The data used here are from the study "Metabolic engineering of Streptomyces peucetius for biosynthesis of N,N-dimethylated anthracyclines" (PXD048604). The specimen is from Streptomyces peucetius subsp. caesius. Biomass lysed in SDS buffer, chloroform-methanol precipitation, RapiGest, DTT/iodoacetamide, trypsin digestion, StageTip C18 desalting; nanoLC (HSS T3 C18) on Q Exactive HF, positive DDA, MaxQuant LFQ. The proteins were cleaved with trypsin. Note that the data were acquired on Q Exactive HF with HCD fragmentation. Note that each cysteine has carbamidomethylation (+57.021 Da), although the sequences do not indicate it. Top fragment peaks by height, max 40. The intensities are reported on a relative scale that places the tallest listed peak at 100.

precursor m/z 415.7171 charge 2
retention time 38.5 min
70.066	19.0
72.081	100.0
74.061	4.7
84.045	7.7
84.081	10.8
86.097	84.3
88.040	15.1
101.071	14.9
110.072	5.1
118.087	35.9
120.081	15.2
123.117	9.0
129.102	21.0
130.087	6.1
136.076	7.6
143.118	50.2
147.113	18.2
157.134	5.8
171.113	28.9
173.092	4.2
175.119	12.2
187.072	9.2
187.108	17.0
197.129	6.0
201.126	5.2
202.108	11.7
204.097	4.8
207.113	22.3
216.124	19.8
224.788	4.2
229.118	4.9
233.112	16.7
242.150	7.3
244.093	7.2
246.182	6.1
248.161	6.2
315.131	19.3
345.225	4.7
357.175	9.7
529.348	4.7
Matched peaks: y1 118.087, y2 233.112, b2 171.113, b3 242.150, b4 357.175, a2 143.118, internal-AD 187.072, internal-LD 229.118, internal-DQ 244.093, internal-ADQ 315.131, Imm-V 72.081, Imm-Q-NH3 84.045, Imm-L/I 86.097, Imm-D 88.040, Imm-Q 101.071
Likeliest peptide: AVADQLDV
Est. probability: 0.95
Chemical formula: C35H59N9O14
Calculated monoisotopic mass: 829.4181 Da
Bonds covered: 5 of 7
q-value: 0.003